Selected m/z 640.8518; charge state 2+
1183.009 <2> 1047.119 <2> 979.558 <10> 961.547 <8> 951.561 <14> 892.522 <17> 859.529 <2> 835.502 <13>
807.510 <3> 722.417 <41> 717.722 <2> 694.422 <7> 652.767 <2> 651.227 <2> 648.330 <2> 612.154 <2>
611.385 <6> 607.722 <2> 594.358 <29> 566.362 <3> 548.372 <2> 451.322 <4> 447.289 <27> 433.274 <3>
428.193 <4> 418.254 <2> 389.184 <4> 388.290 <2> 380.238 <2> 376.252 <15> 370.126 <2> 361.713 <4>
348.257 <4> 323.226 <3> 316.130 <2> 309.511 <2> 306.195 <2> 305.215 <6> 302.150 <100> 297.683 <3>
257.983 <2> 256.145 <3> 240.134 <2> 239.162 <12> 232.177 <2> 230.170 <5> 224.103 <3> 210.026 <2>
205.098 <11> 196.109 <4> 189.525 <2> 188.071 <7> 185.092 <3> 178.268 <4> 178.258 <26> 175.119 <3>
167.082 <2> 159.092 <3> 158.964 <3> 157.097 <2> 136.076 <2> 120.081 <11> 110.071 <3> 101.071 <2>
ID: (+304.21)-AAFQLGSPW (99%)
Chemical formula: C55[13C]7H90N12[15N]2O15
Monoisotopic mass: 1279.6886 Da
Mass error: +0.4 ppm
Intensity explained: 71%
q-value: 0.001
Species: Mus musculus
Precursor neutral mass: 1279.689 Da
Termini: one end was not made by the enzyme
Residues whose order the peaks leave open: none
Fragment assignments:
101.071  imm. Q
120.081  imm. F
157.097  int SP-CO
159.092  imm. W
167.082  int SP-H2O
185.092  int SP
205.098  y(1)
302.150  y(2)
305.215  cleaved tag
348.257  a(1)
376.252  b(1)
389.184  y(3)
428.193  y(4)-H2O
447.289  b(2)
566.362  a(3)
594.358  b(3)
694.422  a(4)
722.417  b(4)
807.510  a(5)
835.502  b(5)
892.522  b(6)
951.561  a(7)
961.547  b(7)-H2O
979.558  b(7)

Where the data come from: Sampled organism(s): Mus musculus. The proteins underwent trypsin digestion. The measurements used Orbitrap Fusion Lumos as the mass spectrometer and HCD for fragmentation.